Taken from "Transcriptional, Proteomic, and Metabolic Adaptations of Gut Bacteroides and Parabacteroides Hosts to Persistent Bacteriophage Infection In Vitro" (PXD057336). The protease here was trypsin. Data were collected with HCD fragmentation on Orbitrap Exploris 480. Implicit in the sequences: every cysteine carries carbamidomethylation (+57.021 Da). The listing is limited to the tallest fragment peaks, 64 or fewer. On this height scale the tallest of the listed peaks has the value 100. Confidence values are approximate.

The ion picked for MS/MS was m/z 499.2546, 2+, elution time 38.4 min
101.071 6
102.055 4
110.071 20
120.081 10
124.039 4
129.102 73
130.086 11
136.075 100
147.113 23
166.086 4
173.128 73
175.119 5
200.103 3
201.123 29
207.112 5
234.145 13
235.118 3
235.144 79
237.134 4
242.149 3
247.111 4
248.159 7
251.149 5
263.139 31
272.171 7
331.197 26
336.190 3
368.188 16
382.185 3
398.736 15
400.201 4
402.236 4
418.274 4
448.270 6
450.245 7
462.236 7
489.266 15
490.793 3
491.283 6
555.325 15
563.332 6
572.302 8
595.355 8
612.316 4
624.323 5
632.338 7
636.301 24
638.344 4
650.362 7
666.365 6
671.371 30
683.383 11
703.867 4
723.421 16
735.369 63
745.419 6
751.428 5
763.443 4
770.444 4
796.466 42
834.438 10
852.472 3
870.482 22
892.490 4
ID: YVVM[+15.9949]SAPSK
How sure: near certain
Chemical formula: C44H72N10O14S
Calculated mass: 996.4950 Da
Precursor mass error: -0.4 ppm
Backbone bonds with an ion: 8 of 8
Precursor neutral mass: 996.495 Da
Ion assignments:
101.071 6 ?
102.055 4 ?
110.071 20 ?
120.081 10 ?
124.039 4 ?
129.102 73 y(1)-H2O
130.086 11 y(1)-NH3
136.075 100 imm. Y
147.113 23 y(1)
166.086 4 ?
173.128 73 ?
175.119 5 ?
200.103 3 ?
201.123 29 ?
207.112 5 ?
234.145 13 y(2)
235.118 3 ?
235.144 79 a(2)
237.134 4 ?
242.149 3 ?
247.111 4 int. VM[+15.9949]
248.159 7 ?
251.149 5 ?
263.139 31 b(2)
272.171 7 ?
331.197 26 y(3)
336.190 3 y(7)-CH4SO²⁺
368.188 16 y(7)²⁺
382.185 3 ?
398.736 15 ?
400.201 4 ?
402.236 4 y(4)
418.274 4 ?
448.270 6 ?
450.245 7 ?
462.236 7 ?
489.266 15 y(5)
490.793 3 ?
491.283 6 ?
555.325 15 ?
563.332 6 ?
572.302 8 y(6)-CH4SO
595.355 8 ?
612.316 4 ?
624.323 5 ?
632.338 7 ?
636.301 24 y(6)
638.344 4 ?
650.362 7 ?
666.365 6 ?
671.371 30 y(7)-CH4SO
683.383 11 ?
703.867 4 ?
723.421 16 ?
735.369 63 y(7)
745.419 6 ?
751.428 5 ?
763.443 4 ?
770.444 4 y(8)-CH4SO
796.466 42 ?
834.438 10 y(8)
852.472 3 ?
870.482 22 ?
892.490 4 ?
Likely co-fragmented peptide: TVLQHAISK, charge 2, m/z 498.79; its peaks: b(2) 201.123, y(5) 555.325, b(6) 650.362, y(6) 683.383, b(7) 763.443, y(7) 796.466